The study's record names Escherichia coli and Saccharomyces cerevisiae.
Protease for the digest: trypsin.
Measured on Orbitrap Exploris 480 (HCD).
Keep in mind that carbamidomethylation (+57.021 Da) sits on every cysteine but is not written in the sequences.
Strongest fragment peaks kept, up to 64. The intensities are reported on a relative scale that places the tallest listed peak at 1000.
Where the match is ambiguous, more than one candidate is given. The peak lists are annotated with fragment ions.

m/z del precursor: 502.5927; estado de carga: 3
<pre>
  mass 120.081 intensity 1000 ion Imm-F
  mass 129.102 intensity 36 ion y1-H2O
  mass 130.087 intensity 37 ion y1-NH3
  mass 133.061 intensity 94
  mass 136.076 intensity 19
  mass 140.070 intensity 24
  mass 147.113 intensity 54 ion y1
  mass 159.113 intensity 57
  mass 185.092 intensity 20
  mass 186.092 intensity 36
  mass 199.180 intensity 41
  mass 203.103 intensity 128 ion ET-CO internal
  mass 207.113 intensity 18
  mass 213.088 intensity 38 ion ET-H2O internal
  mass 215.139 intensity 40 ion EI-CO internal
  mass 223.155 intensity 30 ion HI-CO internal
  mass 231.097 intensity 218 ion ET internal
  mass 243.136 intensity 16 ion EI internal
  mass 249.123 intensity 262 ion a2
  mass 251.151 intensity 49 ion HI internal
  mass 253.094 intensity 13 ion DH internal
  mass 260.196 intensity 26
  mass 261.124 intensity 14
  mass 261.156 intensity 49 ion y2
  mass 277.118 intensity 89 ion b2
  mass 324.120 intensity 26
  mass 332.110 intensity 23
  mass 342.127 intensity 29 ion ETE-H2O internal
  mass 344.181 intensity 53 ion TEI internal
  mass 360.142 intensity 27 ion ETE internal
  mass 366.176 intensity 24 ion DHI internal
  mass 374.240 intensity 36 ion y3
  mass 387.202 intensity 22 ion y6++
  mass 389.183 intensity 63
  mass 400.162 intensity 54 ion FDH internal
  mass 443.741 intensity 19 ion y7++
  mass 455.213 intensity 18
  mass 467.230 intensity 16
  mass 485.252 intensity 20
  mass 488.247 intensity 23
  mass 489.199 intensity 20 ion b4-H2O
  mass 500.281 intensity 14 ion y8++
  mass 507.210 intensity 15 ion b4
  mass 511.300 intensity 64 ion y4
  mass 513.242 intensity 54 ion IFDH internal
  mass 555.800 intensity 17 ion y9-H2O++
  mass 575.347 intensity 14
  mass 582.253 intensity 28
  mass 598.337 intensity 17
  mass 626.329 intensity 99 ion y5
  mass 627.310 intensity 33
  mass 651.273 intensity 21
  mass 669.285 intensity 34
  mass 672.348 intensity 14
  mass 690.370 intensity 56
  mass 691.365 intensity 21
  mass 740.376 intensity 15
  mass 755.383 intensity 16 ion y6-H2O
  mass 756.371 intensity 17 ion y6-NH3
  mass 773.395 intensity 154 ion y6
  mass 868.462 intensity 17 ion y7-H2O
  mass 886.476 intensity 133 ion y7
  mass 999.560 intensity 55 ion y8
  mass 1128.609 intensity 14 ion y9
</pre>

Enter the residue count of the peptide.
Its length is 12 residues.

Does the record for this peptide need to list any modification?
Nope.

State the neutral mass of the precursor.
Applying (m/z − 1.00728) × 3 yields 1504.756 Da.

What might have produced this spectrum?
* FETEIIFDHINK: 99%

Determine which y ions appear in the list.
y1, y2, y3, y4, y5, y6, y7, y8 and y9.

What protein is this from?
Thioredoxin reductase (trxB, P0A9P5, Escherichia coli), residues 76 to 87.

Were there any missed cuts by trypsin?
Zero missed sites.